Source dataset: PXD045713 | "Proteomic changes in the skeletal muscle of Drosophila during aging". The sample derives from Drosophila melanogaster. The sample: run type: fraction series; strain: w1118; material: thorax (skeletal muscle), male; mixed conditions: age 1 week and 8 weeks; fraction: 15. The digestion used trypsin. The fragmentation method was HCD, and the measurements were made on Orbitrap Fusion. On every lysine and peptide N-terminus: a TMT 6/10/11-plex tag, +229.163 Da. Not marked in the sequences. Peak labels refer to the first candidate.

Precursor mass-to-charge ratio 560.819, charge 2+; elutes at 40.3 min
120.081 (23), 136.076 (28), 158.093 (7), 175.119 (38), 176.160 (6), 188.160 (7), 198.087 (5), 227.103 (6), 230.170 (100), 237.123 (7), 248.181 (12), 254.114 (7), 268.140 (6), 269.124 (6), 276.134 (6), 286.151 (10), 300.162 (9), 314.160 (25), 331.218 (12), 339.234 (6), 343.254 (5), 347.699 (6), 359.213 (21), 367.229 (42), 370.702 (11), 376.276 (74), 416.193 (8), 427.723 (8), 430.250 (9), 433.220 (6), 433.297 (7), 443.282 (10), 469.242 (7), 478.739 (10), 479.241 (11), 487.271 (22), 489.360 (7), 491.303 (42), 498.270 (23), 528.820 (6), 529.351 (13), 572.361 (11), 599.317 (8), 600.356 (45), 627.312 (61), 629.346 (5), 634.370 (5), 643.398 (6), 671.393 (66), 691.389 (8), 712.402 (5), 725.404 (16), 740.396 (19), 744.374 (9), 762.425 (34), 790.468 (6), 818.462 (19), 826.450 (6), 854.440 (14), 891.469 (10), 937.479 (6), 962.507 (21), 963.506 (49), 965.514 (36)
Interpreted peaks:
y1 175.119
y5 634.370
y6 691.389
y7 762.425
b1 359.213
b2 430.250
b3 487.271
b4 600.356
b5 671.393
b6 818.462
y1-NH3 158.093
y2-NH3 286.151
y3-NH3 433.220
a1 331.218
a4 572.361
a5 643.398
a6 790.468
immonium F 120.081
tag ion 230.170
Peptide: EAGLAFQR, 99%
Mods: only the fixed ones
Calculated mass: 1119.6239 Da
Intensity explained: 39%
Bond coverage: 7 of 7
Taxon: Drosophila melanogaster
Precursor neutral mass: 1119.623 Da
Another precursor seems to contribute: HMELNTYADK, charge 3, m/z 560.63; its peaks: y1 376.276, y2 491.303, b2 498.270, b3 627.312, y4 725.404, b4 740.396, y5 826.450, b5 854.440